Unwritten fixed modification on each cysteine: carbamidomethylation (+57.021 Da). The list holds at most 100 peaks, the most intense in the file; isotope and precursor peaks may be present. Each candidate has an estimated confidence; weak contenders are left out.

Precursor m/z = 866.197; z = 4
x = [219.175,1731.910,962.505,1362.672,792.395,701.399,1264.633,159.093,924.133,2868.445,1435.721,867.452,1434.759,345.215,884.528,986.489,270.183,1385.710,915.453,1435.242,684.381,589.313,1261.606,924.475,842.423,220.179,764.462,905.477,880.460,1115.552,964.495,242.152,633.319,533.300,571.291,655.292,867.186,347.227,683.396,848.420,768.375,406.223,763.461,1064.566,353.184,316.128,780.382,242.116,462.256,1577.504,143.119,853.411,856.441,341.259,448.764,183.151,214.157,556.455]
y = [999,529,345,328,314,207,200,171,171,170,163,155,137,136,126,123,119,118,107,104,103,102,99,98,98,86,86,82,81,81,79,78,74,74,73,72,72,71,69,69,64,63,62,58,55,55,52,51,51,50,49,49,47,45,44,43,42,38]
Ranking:
* QLQFALPDSLTTWEIQGVGISNTGICVADTVK, probability 0.90
Modifications: only the fixed ones
Molecular formula: C153H245N39O50S
Matched intensity: 31%
Precursor neutral mass: 3460.759 Da
Peak annotations:
  159.093 imm. W
  214.157 a2
  242.152 b2
  270.183 int VGI
  347.227 y3
  353.184 b3-NH3
  462.256 y4
  533.300 y5
  571.291 b5-NH3
  683.396 b6-H2O
  684.381 b6-NH3
  701.399 b6
  792.395 y7
  905.477 y8
  962.505 y9
  1115.552 y21-H2O(2+)
  1264.633 y12
  1434.759 y14

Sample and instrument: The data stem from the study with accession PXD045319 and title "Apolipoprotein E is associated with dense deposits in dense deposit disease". The sample is from Homo sapiens. Experimental condition: material: laser-microdissected glomeruli (FFPE kidney biopsy); clinical group: dense deposit disease. Digestion: trypsin.